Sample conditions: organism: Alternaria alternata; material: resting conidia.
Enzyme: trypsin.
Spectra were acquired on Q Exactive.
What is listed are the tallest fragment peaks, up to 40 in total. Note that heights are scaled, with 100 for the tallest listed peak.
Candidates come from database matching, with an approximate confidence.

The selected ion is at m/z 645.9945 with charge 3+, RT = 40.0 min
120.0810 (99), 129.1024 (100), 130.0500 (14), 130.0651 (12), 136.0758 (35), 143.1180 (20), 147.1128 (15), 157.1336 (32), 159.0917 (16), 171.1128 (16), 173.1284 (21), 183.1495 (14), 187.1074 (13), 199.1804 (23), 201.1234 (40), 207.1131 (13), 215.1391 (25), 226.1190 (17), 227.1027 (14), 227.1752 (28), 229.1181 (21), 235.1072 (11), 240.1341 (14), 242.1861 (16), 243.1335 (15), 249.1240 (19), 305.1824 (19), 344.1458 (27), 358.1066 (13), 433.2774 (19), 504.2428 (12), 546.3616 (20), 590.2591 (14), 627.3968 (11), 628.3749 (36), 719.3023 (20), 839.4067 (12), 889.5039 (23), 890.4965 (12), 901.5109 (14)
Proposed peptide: (+42.01)-SSNKMEQSLDDILKASK
Match confidence: near certain, 99%
Mods: acetylation on the N-terminus; Molecular formula: C80H138N22O31S; Calculated monoisotopic mass: 1934.9619 Da; Precursor mass error: -0.1 ppm; Share of listed intensity explained: 27%; Bonds covered: 8 of 16; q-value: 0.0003; Source protein: RRM domain-containing protein (AA0117_g381, A0A177DRW1); Protein positions: 2-18
Peak identities: {"147.1128": "y1", "305.1824": "y3", "433.2774": "y4", "546.3616": "y5", "889.5039": "y8", "130.0500": "b1", "590.2591": "b5", "719.3023": "b6", "129.1024": "y1-H2O"}